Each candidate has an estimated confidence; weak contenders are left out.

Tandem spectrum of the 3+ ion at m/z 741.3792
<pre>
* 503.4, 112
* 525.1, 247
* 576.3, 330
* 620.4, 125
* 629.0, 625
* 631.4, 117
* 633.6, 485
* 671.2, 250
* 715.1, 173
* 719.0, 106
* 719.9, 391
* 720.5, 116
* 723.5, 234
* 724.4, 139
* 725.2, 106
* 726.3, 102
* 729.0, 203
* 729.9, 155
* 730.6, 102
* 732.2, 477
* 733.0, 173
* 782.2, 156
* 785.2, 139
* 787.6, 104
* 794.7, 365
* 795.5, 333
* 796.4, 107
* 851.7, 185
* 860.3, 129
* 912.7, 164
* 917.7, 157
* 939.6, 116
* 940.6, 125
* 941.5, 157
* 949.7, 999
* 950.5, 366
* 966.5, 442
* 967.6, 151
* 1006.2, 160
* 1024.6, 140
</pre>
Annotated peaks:
y4: 503.4
y5: 631.4
y6: 794.7
y7: 941.5
y10^2: 629.0
y12^2: 729.0
y17^2: 1006.2
b10: 966.5
b12^2: 576.3
b14^2: 715.1
b16^2: 860.3
b19^2: 1024.6
b15-18^2: 787.6
b16-18^2: 851.7
b10 iso1: 967.6
Candidate sequences:
#1 GPGSEKPLTVPSMFYQTVQR (99%)
Formula: C99H156N26O30S
Calculated monoisotopic mass: 2221.1201 Da
Error: -2.0 ppm
Explained intensity: 37%
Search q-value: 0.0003
Residues the ladder does not order: G1-G3, S4-L8, T9-V10, P11-S12, T17-Q19

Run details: In terms of species, the sample is from Magallana gigas. Experimental condition: material: gill mitochondria; extract: phosphoprotein-enriched mitochondrial proteins. Digestion of the proteins employed trypsin. Expect fragment mass errors of up to 0.5 m/z.